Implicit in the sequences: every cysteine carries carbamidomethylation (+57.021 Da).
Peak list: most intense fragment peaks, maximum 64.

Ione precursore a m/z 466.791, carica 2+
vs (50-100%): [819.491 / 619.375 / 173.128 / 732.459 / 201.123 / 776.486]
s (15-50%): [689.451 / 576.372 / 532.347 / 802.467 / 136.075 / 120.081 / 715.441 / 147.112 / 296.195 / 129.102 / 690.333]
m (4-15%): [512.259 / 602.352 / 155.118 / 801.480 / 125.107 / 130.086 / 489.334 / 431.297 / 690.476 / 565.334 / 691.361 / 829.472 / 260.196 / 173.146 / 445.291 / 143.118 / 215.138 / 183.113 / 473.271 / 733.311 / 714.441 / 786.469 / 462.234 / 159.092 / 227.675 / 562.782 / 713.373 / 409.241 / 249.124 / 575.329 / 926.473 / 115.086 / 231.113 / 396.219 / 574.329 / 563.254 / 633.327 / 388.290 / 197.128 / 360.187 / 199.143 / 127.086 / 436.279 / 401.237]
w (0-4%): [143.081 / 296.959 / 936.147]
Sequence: LSLSTK(carb)LK 0.90
Mods: carbamylation on K6
Formula: C41H77N11O13
Monoisotopic mass: 931.5702 Da
Taxon: Homo sapiens
Precursor neutral mass: 931.567 Da
Residues whose order the peaks leave open: none
Peak assignments: 129.10 y1-H2O | 130.09 y1-NH3 | 147.11 y1 | 173.13 a2 | 183.11 b2-H2O | 201.12 b2 | 260.20 y2 | 296.20 b3-H2O | 360.19 internal-STK(carb) | 401.24 b4 | 431.30 y3 | 473.27 internal-LSTK(carb) | 532.35 y4 | 602.35 y5-NH3 | 619.38 y5 | 732.46 y6 | 786.47 b7 | 801.48 y7-H2O | 802.47 y7-NH3 | 819.49 y7

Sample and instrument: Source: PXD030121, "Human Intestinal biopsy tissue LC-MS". Organism of origin: Homo sapiens. Sample details: material: colon biopsy tissue; clinical group: severe ulcerative colitis; treatment: none (no infliximab history). Protease for the digest: trypsin. Peptides were fragmented with HCD and the spectra were recorded on Orbitrap Exploris 480.